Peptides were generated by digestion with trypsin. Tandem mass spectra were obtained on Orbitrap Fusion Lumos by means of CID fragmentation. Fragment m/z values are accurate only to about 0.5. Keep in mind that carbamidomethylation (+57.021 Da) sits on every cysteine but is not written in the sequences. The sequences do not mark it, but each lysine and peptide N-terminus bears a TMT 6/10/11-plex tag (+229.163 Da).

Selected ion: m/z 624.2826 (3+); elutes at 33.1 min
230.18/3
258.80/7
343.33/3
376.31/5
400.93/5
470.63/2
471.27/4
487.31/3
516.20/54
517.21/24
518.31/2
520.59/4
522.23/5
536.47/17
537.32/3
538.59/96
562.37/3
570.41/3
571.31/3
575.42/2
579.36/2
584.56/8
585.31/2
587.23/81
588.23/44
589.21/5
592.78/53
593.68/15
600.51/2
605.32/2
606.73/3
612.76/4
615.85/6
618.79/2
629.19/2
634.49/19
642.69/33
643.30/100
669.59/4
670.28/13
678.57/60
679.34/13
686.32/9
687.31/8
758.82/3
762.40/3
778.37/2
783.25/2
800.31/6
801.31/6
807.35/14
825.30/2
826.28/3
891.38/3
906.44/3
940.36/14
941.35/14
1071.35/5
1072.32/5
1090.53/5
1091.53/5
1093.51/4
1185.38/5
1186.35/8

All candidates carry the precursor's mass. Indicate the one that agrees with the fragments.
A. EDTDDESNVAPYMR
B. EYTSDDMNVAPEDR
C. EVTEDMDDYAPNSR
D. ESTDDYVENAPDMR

Pick B, EYTSDDMNVAPEDR. b and y ions matched to peaks: 1 for A, 12 for B, 1 for C and 4 for D.

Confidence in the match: almost certain, 99%
Peak identities: 587.23 = y5+; 678.57 = b10++; 516.20 = y4+; 642.69 = b9++; 517.21 = y4+ isotope; 536.47 = b7++; 807.35 = b5-H2O+; 940.36 = b6+; 686.32 = y6+; 800.31 = y7+; 522.23 = b2+; 1185.38 = b8+; 1071.35 = b7+; 825.30 = b5+; 605.32 = b3-H2O+